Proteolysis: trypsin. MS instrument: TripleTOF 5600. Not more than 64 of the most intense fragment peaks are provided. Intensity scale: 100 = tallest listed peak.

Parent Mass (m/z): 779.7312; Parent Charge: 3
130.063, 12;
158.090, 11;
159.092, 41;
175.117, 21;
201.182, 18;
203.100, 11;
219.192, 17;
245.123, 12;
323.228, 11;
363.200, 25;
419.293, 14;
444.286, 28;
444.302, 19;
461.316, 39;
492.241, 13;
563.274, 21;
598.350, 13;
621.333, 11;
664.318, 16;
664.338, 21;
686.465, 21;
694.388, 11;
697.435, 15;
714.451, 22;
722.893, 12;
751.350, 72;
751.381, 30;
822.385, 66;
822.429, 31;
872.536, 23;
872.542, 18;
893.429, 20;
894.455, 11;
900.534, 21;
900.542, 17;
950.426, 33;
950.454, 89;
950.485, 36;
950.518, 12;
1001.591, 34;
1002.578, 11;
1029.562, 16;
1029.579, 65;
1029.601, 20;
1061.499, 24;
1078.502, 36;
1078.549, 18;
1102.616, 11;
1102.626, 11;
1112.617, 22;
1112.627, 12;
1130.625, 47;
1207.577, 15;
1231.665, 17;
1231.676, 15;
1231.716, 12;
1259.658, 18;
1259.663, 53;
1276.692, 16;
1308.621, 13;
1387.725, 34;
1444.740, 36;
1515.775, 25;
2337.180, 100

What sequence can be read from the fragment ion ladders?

Converting the precursor at m/z 779.7312 (3+) to neutral mass gives 2336.172 Da.

y ions in order from the C-terminus, measured from water plus a proton (19.018):
y1 175.117: +156.099 = R
y3 363.200: +188.083 = a gap that fits S + T (order open)
y4 492.241: +129.041 = E
y5 563.274: +71.033 = A
y6 664.318: +101.044 = T
y7 751.350: +87.032 = S
y8 822.385: +71.035 = A
y9 893.429: +71.044 = A
y10 950.454: +57.025 = G
y11 1078.502: +128.048 = Q
Gap from the last y ion to MH+: 1258.68 = a gap of unknown composition

From the N-terminus, the b series, with one proton (1.007) as its origin:
b1 461.316: +460.309 = R with the terminal +304.21
b ion 714.451: +253.135 = a gap that fits P + R (order open)
b ion 900.534: +186.083 = W
b ion 1029.579: +129.045 = E
b ion 1130.625: +101.046 = T
b ion 1259.663: +129.038 = E
b ion 1387.725: +128.062 = Q
b ion 1444.740: +57.015 = G
b ion 1515.775: +71.035 = A

These steps get as far as (itraq8)-R{253.135}WETEQGAASTAE{188.083}R, leaving the gaps open.

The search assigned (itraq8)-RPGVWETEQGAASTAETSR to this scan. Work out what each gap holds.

Gap 253.135 -> PGV (253.143)
Gap 188.083 -> TS (188.080)
The peptide's calculated mass is 2336.166 Da.

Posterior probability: 99%
Fragment ions: {"y(10)+": 950.454, "y(7)+": 751.350, "y(8)+": 822.385, "b(6)+": 1029.579, "b(8)+": 1259.663, "b(7)+": 1130.625, "W immonium": 159.092, "b(1)+": 461.316, "y(11)+": 1078.502, "b(10)+": 1444.740, "b(9)+": 1387.725, "y(3)+": 363.200, "b(11)+": 1515.775, "y(11)-NH3+": 1061.499, "a(5)+": 872.536, "b(4)+": 714.451, "b(7)-H2O+": 1112.617, "b(5)+": 900.534, "y(5)+": 563.274, "y(1)+": 175.117, "y(9)+": 893.429, "a(8)+": 1231.665, "y(6)+": 664.318, "y(12)+": 1207.577, "b(4)-NH3+": 697.435, "y(13)+": 1308.621, "b(3)-NH3+": 598.350, "y(4)+": 492.241, "y(2)-NH3+": 245.123, "a(7)+": 1102.626, "b(8)-H2O++": 621.333, "y(1)-NH3+": 158.090}